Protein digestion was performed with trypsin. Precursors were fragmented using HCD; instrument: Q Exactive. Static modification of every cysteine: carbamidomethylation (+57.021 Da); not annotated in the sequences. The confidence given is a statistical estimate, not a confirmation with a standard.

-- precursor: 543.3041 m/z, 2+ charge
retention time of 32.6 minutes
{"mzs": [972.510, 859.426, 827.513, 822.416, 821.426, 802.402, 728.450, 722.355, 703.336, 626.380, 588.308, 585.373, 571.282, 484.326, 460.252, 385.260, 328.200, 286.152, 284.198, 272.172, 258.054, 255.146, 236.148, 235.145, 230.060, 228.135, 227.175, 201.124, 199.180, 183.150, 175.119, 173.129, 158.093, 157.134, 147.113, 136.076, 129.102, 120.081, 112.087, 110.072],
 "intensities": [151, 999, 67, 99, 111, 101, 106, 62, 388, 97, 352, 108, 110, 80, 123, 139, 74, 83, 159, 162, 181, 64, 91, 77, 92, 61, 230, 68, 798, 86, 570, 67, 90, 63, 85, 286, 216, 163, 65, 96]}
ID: LLGVDQGIDR
Estimated probability: 0.99
Modifications: none; Calculated monoisotopic mass: 1084.5877 Da; Error: +5.5 ppm; Intensity explained: 59%; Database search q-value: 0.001; Measured neutral mass: 1084.594 Da; Order not shown by the fragments: G7-D9
Peaks accounted for:
* 112.087 = immonium R-NH3
* 158.093 = y1-NH3+
* 175.119 = y1+
* 199.180 = a2+
* 227.175 = b2+
* 284.198 = b3+
* 460.252 = y4+
* 571.282 = y5-NH3+
* 588.308 = y5+
* 703.336 = y6+
* 802.402 = y7+
* 859.426 = y8+
* 972.510 = y9+